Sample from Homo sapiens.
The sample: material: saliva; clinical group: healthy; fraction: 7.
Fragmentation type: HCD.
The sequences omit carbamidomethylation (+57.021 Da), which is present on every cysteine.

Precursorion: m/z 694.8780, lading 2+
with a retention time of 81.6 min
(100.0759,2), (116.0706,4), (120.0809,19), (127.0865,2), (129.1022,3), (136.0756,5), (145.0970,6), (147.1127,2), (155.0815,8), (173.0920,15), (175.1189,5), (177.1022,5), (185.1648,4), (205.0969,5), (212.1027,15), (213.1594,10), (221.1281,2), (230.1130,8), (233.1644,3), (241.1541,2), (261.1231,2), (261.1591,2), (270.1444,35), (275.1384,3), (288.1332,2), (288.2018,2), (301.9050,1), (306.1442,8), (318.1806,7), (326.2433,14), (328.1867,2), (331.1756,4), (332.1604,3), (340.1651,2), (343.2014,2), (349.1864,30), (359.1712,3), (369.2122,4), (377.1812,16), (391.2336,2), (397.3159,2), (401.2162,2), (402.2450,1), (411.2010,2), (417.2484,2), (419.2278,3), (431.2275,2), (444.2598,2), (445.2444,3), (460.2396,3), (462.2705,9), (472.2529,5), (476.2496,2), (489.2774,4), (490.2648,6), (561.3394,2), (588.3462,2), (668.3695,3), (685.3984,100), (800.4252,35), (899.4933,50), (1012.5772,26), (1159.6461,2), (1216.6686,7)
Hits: {"ATGFIVDPVSNLR": "99%"}
Modifications: none | Monoisotopic mass: 1387.7460 Da | Precursor mass error: -3.3 ppm | Bond coverage: 11 of 12 | Source protein: Desmoplakin (DSP, P15924) | Protein positions: 2297-2309 | Taxon: Homo sapiens | Observed mass: 1387.741 Da | Stretches of unproven order: A1-T2
Peaks accounted for: 175.1189 is y1; 288.2018 is y2; 402.2450 is y3; 489.2774 is y4; 588.3462 is y5; 685.3984 is y6; 343.2014 is y6 2+; 800.4252 is y7; 899.4933 is y8; 1012.5772 is y9; 1159.6461 is y10; 1216.6686 is y11; 173.0920 is b2; 230.1130 is b3; 377.1812 is b4; 490.2648 is b5; 668.3695 is y6-NH3; 155.0815 is b2-H2O; 212.1027 is b3-H2O; 359.1712 is b4-H2O; 472.2529 is b5-H2O; 145.0970 is a2; 349.1864 is a4; 462.2705 is a5; 177.1022 is internal GF-CO; 185.1648 is internal IV-CO; 205.0969 is internal GF; 213.1594 is internal IV; 233.1644 is internal FI-CO; 261.1591 is internal FI; 288.1332 is internal TGF-H2O; 306.1442 is internal TGF; 318.1806 is internal GFI; 328.1867 is internal IVD; 417.2484 is internal GFIV; 419.2278 is internal TGFI; 120.0809 is immonium F